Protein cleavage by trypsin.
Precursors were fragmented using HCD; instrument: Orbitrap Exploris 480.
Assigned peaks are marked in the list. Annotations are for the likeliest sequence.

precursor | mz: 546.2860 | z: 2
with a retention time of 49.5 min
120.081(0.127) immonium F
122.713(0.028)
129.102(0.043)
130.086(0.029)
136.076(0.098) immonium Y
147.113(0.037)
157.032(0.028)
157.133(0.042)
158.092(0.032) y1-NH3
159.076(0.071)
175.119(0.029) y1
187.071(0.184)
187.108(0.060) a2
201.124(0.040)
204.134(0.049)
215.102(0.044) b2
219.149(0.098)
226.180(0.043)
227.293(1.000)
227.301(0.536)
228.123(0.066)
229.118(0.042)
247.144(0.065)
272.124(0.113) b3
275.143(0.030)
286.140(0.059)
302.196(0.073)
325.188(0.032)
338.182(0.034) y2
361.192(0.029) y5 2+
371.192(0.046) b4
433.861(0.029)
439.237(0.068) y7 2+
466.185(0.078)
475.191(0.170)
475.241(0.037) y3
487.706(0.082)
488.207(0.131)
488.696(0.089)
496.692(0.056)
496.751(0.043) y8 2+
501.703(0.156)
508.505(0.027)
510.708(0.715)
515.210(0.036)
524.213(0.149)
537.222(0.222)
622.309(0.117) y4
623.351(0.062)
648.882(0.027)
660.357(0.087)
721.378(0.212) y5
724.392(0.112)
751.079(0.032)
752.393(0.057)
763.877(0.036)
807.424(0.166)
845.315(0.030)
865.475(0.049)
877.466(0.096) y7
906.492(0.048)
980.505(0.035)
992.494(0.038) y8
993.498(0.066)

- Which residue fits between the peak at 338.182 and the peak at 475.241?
  Difference 137.059, in line with histidine (H) (residue mass 137.059).

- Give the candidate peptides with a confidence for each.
  1. VDGVVFHYR	high

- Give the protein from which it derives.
  Versican core protein (VCAN, P13611), residues 147 to 155.

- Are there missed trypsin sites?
  Missed sites: 0.

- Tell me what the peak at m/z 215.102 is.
  The peak at m/z 215.102 belongs to b2, i.e. the first 2 residues (VD), charge 1+.